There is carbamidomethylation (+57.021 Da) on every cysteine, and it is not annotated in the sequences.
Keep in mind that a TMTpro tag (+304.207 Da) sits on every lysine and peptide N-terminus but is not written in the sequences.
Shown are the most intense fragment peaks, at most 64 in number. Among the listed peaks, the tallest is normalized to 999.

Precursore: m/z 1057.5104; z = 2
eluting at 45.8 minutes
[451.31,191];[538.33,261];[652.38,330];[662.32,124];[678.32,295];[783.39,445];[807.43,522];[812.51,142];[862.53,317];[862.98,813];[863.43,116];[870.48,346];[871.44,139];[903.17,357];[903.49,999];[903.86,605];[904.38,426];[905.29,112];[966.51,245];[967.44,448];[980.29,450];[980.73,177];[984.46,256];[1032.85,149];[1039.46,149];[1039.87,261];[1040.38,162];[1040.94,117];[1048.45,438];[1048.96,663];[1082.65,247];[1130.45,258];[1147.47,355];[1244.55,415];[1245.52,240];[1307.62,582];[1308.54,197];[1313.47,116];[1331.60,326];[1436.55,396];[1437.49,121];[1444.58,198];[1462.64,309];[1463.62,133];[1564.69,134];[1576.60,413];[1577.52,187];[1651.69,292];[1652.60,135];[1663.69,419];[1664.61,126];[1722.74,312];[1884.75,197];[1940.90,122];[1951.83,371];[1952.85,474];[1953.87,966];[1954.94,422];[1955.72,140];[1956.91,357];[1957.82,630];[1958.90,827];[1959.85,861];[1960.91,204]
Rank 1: SASQECYNSMNSK (confidence 99%)
Formula: C74[13C]14H142N20[15N]4O31S2
Mass error: -0.1 ppm
Bonds covered: 12 of 12
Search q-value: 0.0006
Protein match: Uncharacterized protein (LOC709999, A0A1D5R6E7)
Location: 560-572
Taxon: Macaca mulatta
Measured neutral mass: 2113.006 Da
Residues whose order the peaks leave open: none
Annotation:
1048.96	prec-18^2+
1307.62	y8
807.43	b5
967.44	b6
783.39	y4
1663.69	b12
1244.55	b8
1576.60	b11
1436.55	y9
1147.47	y7
870.48	y5
652.38	y3
1331.60	b9
1722.74	y12
1462.64	b10
678.32	b4
1651.69	y11
538.33	y2
1130.45	b7
984.46	y6
966.51	y6-18
1245.52	b8 13C
1444.58	b10-18
1308.54	y8 13C
451.31	y1
1577.52	b11 13C
871.44	y5 13C
1652.60	y11 13C
1564.69	y10
1463.62	b10 13C
1664.61	b12 13C
1437.49	y9 13C
1313.47	b9-18

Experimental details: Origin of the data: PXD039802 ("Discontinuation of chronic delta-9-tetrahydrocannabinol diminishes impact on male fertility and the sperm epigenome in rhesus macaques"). In terms of species, the sample is from Macaca mulatta. Recorded for this sample: run type: fraction series; material: seminal fluid; mixed conditions: pre-THC, moderate THC, heavy THC and post-discontinuation samples plus pooled reference. Cleavage enzyme: trypsin. Acquired on Orbitrap Fusion. Fragment masses are of low resolution, good to about 0.5 m/z.